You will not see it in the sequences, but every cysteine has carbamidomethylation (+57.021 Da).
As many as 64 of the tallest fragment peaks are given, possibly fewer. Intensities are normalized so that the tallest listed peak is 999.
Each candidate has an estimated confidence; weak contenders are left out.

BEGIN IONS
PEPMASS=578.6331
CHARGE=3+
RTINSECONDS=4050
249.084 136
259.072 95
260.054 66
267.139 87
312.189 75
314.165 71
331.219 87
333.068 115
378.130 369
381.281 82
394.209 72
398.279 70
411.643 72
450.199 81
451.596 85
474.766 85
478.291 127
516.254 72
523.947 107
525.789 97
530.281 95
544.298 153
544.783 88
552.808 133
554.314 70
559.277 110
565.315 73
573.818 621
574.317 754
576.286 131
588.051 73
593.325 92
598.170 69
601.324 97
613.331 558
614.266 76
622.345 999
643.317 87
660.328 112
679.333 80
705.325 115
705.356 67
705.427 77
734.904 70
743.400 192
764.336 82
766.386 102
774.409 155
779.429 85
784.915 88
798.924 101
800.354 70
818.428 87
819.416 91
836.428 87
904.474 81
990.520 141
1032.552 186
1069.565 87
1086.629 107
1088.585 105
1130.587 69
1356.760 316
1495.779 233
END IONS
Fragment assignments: 312.189 is int. PTI; 331.219 is y2; 378.130 is b3; 474.766 is y7 2+; 478.291 is y3; 554.314 is int. PTILE; 573.818 is y9 2+; 574.317 is y9 2+ M+1; 576.286 is y4-NH3; 593.325 is y4; 613.331 is y10-H2O 2+; 622.345 is y10 2+; 705.325 is y5-NH3; 734.904 is y12-NH3 2+; 743.400 is y12 2+; 818.428 is y6-NH3; 1032.552 is y8-NH3; 1356.760 is y11; 1495.779 is b13-CH4SO
Candidates, best first:
* TM(ox)ELPPTILEDFRR: almost certain, 99%
Chemical formula: C76H124N20O24S | Monoisotopic mass: 1732.8818 Da | Mass error: -2.5 ppm | Backbone bonds with an ion: 8 of 13 | Measured neutral mass: 1732.877 Da | Residues whose order the peaks leave open: T1-M2, P6-T7, I8-E10

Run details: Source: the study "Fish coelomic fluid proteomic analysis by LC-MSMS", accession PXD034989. For digestion, trypsin was used. Analysis was carried out on timsTOF Pro.